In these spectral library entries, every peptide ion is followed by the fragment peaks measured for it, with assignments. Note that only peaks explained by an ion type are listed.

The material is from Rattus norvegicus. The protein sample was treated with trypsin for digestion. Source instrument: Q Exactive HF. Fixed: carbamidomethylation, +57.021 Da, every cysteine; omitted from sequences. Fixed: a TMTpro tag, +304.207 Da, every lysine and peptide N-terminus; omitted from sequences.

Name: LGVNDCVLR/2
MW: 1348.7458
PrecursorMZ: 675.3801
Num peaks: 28
112.087 1 imm R-NH3
158.092 2 y1-NH3
175.119 15 y1
271.177 4 y2-NH3
288.203 2 y2
305.214 5 cleaved tag
387.272 1 y3
390.108 1 internal NDC
390.303 4 a1
418.298 8 b1
475.320 7 b2
530.276 2 y4-NH3
546.392 2 a3
547.302 34 y4
574.388 8 b3
645.303 2 y5-NH3
662.329 2 y5
688.433 3 b4
759.345 3 y6-NH3
776.372 3 y6
803.458 12 b5
875.437 3 y7
915.435 1 y8-NH3
935.493 2 a6
963.489 8 b6
1034.565 2 a7
1062.557 5 b7
1349.753 100 precursor
Confidence: 99%